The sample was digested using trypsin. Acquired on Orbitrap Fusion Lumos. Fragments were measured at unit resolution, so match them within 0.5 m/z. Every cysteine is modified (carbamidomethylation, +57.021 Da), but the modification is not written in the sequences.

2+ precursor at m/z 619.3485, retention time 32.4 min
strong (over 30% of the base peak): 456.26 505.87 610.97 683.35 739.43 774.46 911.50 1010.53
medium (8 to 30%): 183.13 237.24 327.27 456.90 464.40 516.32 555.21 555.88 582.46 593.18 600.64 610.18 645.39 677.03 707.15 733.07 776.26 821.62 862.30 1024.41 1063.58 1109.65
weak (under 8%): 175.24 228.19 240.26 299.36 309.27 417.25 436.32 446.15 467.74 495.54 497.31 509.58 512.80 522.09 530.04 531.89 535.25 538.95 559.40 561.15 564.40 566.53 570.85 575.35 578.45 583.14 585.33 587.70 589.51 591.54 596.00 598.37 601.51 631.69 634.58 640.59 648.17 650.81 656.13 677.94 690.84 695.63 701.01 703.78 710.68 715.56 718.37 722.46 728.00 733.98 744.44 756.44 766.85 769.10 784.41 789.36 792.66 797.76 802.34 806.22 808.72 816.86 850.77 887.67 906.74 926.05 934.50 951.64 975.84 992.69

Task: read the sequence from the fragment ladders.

The precursor sits at m/z 619.3485 with charge 2+, so the neutral mass is 1236.682 Da.

Beginning at water plus a proton (19.018), read the y ions from the C-terminus:
y1 175.24: +156.22 = R
y3 417.25: +242.01 = a gap that may be E + L/I, or K/Q + N (this step gives no order)
y4 516.32: +99.07 = V
y5 645.39: +129.07 = E
y6 774.46: +129.07 = E
y7 911.50: +137.04 = H
y8 1010.53: +99.03 = V
y9 1109.65: +99.12 = V
Subtracting the last y ion from MH+: 128.04 = K/Q

b ladder as read from the N-terminus, with a proton (1.007) as the base:
b2 228.19: +227.18 = a gap that may be A + R, or K/Q + V, or L/I + N (this step gives no order)
b3 327.27: +99.08 = V
b4 464.40: +137.13 = H
b6 722.46: +258.06 = a gap consistent with E + E
b7 821.62: +99.16 = V
b8 934.50: +112.88 = L/I
b9 1063.58: +129.08 = E
End of the b ladder to MH+ - H2O: 156.10 = R

The peptide assignment is KVVHEEVIER, for which the calculated mass is 1236.683 Da. The mass differences alone cannot distinguish L from I or K from Q.

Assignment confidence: high, 99%
Marked peaks: y1+ +R (175.24), y3+ +IE (417.25), y4+ +V (516.32), y5+ +E (645.39), y6+ +E (774.46), y7+ +H (911.50), y7++ (456.26), y8+ +V (1010.53), y8++ (505.87), y9+ +V (1109.65), y9++ (555.21), b2+ +KV (228.19), b3+ +V (327.27), b4+ +H (464.40), b6+ +EE (722.46), b7+ +V (821.62), b8+ +I (934.50), b9+ +E (1063.58), y6-H2O+ (756.44), b3-H2O+ (309.27), b5-H2O+ (575.35), a3+ (299.36), a4+ (436.32), parent-H2O++ (610.18)